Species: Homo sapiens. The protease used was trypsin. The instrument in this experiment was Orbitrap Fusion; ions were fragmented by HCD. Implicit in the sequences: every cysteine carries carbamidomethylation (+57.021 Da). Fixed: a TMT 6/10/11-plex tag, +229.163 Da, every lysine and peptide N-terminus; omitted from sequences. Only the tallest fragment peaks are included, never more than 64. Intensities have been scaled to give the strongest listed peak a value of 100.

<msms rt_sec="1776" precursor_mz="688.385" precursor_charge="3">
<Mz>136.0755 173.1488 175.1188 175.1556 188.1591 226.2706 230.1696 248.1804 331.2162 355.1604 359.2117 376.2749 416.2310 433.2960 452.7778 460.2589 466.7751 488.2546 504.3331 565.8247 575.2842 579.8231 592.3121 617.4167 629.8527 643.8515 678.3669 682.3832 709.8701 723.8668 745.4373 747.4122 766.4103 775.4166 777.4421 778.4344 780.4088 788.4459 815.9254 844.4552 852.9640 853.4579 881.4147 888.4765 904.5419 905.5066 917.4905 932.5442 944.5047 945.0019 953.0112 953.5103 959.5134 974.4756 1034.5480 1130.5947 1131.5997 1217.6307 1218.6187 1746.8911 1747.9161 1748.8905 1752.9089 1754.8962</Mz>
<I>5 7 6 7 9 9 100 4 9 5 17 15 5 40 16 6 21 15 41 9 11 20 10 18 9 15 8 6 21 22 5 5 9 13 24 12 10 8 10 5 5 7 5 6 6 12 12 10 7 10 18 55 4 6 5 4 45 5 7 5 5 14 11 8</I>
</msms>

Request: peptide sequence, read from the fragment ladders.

Neutral mass 2062.133 Da (precursor m/z 688.385, 3+).

y series, read from the C-terminus, starting from water plus a proton (19.018):
y1 376.2749: +357.2571 = K(+229.16)
y2 433.2960: +57.0211 = G
y3 504.3331: +71.0371 = A
y4 617.4167: +113.0836 = L/I
y5 777.4421: +160.0254 = C(+57.02)
y6 905.5066: +128.0645 = Q
y7 1034.5480: +129.0414 = E
y8 1131.5997: +97.0517 = P
Subtracting the last y ion from MH+: 931.54 = a gap, not read here

b ladder, read from the N-terminal end, beginning with a proton (1.007):
b1 359.2117: +358.2044 = E with the terminal +229.16
b2 488.2546: +129.0429 = E
b3 575.2842: +87.0296 = S
b4 932.5442: +357.2600 = K(+229.16)

The assignment is EESKPEQCLAGK, and calculation gives its mass as 2062.134 Da. The steps do not tell L from I, so the letters chosen there are not shown by the ladders.

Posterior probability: 99%
Peaks accounted for: 230.17 (intact tag); 331.22 (a1+); 355.16 (int PEQ); 359.21 (b1+); 376.27 (y1+); 433.30 (y2+); 460.26 (a2+); 466.78 (b4++); 488.25 (b2+); 504.33 (y3+); 575.28 (b3+); 579.82 (b6++); 617.42 (y4+); 643.85 (b7++); 682.38 (p-H2O+++); 723.87 (b8++); 777.44 (y5+); 780.41 (b9++); 788.45 (y10++); 815.93 (b10++); 852.96 (y11++); 853.46 (y11++ M+1); 888.48 (y6-NH3+); 904.54 (a4+); 905.51 (y6+); 932.54 (b4+); 1034.55 (y7+); 1131.60 (y8+)